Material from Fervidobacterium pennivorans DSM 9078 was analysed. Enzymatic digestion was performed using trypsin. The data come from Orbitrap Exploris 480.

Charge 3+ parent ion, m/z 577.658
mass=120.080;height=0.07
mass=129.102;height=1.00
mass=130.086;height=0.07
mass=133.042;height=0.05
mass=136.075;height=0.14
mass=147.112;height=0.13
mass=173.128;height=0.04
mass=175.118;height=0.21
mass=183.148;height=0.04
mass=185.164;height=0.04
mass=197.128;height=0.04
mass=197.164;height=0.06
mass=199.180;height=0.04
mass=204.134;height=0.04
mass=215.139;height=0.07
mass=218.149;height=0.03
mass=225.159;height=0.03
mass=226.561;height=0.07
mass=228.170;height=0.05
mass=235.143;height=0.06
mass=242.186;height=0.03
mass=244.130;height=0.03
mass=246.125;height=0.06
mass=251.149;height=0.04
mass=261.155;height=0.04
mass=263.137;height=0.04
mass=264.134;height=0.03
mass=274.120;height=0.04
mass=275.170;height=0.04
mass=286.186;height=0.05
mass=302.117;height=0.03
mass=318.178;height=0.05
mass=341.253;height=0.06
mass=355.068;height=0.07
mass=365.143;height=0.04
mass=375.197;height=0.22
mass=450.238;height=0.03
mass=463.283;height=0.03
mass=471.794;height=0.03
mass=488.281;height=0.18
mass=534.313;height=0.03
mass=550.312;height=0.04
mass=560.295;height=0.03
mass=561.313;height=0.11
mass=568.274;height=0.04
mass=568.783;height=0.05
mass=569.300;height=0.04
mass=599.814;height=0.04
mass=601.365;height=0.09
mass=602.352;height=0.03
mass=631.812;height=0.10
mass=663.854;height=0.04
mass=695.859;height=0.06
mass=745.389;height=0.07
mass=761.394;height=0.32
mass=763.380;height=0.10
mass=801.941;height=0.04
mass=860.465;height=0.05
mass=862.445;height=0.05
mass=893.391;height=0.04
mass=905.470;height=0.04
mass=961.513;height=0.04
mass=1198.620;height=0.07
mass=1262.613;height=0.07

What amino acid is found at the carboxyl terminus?
Lysine, i.e. K.

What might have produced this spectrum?
KLVKPGM(+15.99)TVC(+57.02)IIGGGGK
Posterior probability: 0.99
Runners-up: -

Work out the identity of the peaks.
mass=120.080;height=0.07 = unassigned
mass=129.102;height=1.00 = y1-H2O
mass=130.086;height=0.07 = y1-NH3
mass=133.042;height=0.05 = Imm-C(cam)
mass=136.075;height=0.14 = unassigned
mass=147.112;height=0.13 = y1
mass=173.128;height=0.04 = unassigned
mass=175.118;height=0.21 = unassigned
mass=183.148;height=0.04 = unassigned
mass=185.164;height=0.04 = unassigned
mass=197.128;height=0.04 = unassigned
mass=197.164;height=0.06 = unassigned
mass=199.180;height=0.04 = unassigned
mass=204.134;height=0.04 = y2
mass=215.139;height=0.07 = unassigned
mass=218.149;height=0.03 = unassigned
mass=225.159;height=0.03 = b2-NH3
mass=226.561;height=0.07 = unassigned
mass=228.170;height=0.05 = unassigned
mass=235.143;height=0.06 = unassigned
mass=242.186;height=0.03 = b2
mass=244.130;height=0.03 = y3-NH3
mass=246.125;height=0.06 = unassigned
mass=251.149;height=0.04 = unassigned
mass=261.155;height=0.04 = y3
mass=263.137;height=0.04 = unassigned
mass=264.134;height=0.03 = unassigned
mass=274.120;height=0.04 = unassigned
mass=275.170;height=0.04 = unassigned
mass=286.186;height=0.05 = unassigned
mass=302.117;height=0.03 = int(PGM(+15.99))
mass=318.178;height=0.05 = y4
mass=341.253;height=0.06 = b3
mass=355.068;height=0.07 = unassigned
mass=365.143;height=0.04 = unassigned
mass=375.197;height=0.22 = y5
mass=450.238;height=0.03 = unassigned
mass=463.283;height=0.03 = unassigned
mass=471.794;height=0.03 = unassigned
mass=488.281;height=0.18 = y6
mass=534.313;height=0.03 = unassigned
mass=550.312;height=0.04 = unassigned
mass=560.295;height=0.03 = unassigned
mass=561.313;height=0.11 = unassigned
mass=568.274;height=0.04 = unassigned
mass=568.783;height=0.05 = unassigned
mass=569.300;height=0.04 = unassigned
mass=599.814;height=0.04 = y13-CH4SO++
mass=601.365;height=0.09 = y7
mass=602.352;height=0.03 = unassigned
mass=631.812;height=0.10 = y13++
mass=663.854;height=0.04 = unassigned
mass=695.859;height=0.06 = y14++
mass=745.389;height=0.07 = y15++
mass=761.394;height=0.32 = y8
mass=763.380;height=0.10 = unassigned
mass=801.941;height=0.04 = y16++
mass=860.465;height=0.05 = y9
mass=862.445;height=0.05 = unassigned
mass=893.391;height=0.04 = unassigned
mass=905.470;height=0.04 = unassigned
mass=961.513;height=0.04 = y10
mass=1198.620;height=0.07 = y13-CH4SO
mass=1262.613;height=0.07 = y13

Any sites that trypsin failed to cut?
1 missed, following K1.